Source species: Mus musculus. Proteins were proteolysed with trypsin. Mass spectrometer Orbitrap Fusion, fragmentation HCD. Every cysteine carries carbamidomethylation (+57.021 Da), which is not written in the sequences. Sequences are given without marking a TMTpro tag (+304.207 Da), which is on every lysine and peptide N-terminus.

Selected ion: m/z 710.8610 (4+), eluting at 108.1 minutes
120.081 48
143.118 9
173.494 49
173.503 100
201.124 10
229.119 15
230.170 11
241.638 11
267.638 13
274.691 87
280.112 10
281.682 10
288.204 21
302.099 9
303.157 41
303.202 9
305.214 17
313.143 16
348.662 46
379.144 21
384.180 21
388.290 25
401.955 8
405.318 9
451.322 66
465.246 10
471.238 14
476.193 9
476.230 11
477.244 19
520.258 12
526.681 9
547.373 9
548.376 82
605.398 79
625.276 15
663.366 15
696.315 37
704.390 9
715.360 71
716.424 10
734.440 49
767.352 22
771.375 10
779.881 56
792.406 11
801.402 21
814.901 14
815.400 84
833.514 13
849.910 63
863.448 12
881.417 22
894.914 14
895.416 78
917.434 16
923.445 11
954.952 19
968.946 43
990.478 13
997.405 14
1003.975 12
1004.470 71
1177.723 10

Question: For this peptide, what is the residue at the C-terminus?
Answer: Lysine, written K.

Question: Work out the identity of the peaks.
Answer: 120.081 Imm-F, 201.124 internal VE-28, 229.119 internal VE, 274.691 y2^2, 302.099 internal ADD, 303.202 y3^2, 305.214 tag ion, 379.144 internal ACF, 451.322 y1, 465.246 b1, 548.376 y2, 605.398 y3, 625.276 b2, 663.366 internal DDK, 696.315 b3, 715.360 b7^2, 716.424 y4-18, 734.440 y4, 767.352 b4, 771.375 b8-17^2, 779.881 b8^2, 792.406 internal DDKE, 815.400 b9^2, 833.514 y5, 895.416 b10^2, 968.946 b11^2, 997.405 b6, 1004.470 b12^2

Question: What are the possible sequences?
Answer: CCAADDKEACFAVEGPK
ID confidence: 0.99

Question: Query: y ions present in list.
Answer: y1, y2, y3, y4 and y5.

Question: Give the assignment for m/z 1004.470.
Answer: Assignment for m/z 1004.470: b12^2, i.e. the first 12 residues (CCAADDKEACFA), charge 2+.

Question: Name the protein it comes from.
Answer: Albumin (ALB, P02769, Bos taurus), residues 581 to 597.

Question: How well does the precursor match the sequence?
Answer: With a calculated m/z of 710.8604, the error comes to +0.9 ppm.